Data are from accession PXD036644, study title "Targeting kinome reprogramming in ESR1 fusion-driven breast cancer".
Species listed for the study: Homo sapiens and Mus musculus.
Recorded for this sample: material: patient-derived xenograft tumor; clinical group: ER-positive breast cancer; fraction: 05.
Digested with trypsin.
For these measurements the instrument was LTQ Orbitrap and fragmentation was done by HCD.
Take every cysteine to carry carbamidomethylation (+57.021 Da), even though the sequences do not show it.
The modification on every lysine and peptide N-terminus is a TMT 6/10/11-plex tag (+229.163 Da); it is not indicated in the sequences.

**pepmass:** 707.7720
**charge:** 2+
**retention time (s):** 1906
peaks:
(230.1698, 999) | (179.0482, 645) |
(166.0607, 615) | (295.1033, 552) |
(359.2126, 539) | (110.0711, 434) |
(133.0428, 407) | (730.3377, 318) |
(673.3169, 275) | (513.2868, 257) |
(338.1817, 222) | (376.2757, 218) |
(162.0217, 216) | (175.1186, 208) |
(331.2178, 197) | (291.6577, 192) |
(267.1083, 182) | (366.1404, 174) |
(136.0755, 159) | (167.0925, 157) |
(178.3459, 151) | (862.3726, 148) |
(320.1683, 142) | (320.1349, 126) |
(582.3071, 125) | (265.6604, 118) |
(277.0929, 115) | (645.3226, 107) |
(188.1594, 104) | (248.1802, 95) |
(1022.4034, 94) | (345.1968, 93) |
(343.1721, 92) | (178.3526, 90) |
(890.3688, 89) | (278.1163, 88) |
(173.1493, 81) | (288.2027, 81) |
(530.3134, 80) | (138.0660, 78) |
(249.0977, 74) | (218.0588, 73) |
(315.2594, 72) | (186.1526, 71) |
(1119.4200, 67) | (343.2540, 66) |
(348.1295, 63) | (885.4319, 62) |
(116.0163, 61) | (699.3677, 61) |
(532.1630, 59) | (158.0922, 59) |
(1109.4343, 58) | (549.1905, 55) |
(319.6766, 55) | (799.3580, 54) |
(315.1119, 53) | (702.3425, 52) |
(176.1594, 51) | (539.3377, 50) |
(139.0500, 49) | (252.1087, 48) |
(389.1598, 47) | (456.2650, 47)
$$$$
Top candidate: EPGCGCCSVC (high, 99%)
Mods: only the fixed ones | Elemental formula: C50[13C]4H88N15[15N]O20S4 | Theoretical neutral mass: 1413.5348 Da | Matched intensity: 42% | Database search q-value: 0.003 | Neutral mass: 1413.529 Da
Peak annotations:
179.05,y1
278.12,y2
359.21,b1
456.27,b2
513.29,b3
673.32,b4
730.34,b5
890.37,b6
1119.42,b8-H2O
331.22,a1
645.32,a4
702.34,a5
862.37,a6
315.11,PGC internal
532.16,PGCGC internal
133.04,Imm-C(cam)
230.17,cleaved tag